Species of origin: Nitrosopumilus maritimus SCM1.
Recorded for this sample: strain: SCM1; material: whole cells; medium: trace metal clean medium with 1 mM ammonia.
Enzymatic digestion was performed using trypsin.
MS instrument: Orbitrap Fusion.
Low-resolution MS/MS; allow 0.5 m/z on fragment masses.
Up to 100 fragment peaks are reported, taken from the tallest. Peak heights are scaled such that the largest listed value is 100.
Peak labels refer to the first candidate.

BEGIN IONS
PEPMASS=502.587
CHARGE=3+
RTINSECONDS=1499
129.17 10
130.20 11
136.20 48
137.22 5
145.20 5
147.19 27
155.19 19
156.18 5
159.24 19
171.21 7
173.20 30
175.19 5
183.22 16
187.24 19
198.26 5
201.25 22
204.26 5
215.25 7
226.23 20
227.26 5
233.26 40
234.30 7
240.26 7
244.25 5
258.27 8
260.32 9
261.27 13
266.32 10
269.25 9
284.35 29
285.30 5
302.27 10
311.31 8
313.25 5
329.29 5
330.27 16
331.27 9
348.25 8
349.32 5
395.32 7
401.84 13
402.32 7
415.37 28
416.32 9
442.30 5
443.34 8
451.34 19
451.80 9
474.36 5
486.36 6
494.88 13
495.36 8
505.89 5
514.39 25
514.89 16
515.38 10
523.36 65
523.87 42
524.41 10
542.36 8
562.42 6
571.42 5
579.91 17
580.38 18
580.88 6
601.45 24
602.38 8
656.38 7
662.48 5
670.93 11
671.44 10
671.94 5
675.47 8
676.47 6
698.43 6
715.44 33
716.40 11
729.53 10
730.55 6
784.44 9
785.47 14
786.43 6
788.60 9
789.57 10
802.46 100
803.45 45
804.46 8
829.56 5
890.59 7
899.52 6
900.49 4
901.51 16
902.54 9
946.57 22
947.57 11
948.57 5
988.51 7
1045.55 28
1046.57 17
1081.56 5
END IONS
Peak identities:
- y_1 +K, 147.19
- y_2 +H, 284.35
- y_3 +M, 415.37
- y_4 +V, 514.39
- y_5 +S, 601.45
- y_6 +N, 715.44
- y_7 +S, 802.46
- y_7 2+, 401.84
- y_8 +V, 901.51
- y_8 2+, 451.34
- y_9 +S, 988.51
- y_9 2+, 494.88
- y_10 +G, 1045.55
- y_10 2+, 523.36
- y_11 2+ +L, 579.91
- b_2 +EA, 201.25
- b_3 +F, 348.25
- y_1-H2O, 129.17
- y_1-NH3, 130.20
- y_6-NH3, 698.43
- y_7-H2O, 784.44
- y_7-NH3, 785.47
- b_2-H2O, 183.22
- b_3-H2O, 330.27
- b_4-H2O, 443.34
- b_13-H2O 2+, 671.44
- a_2, 173.20
- y_3 isotope, 416.32
- y_5 isotope, 602.38
- y_6 isotope, 716.40
- y_7-NH3 isotope, 786.43
- y_7 isotope, 803.45
- y_8 isotope, 902.54
- y_10 isotope, 1046.57
Top hit: EAFLGSVSNSVMHK
ID confidence: near certain
Molecular formula: C65H104N18O21S
Cleavages seen: 12 of 13
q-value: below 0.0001
Protein match: UspA domain protein (Nmar_1659, A9A1P0)
Protein's organism: Nitrosopumilus maritimus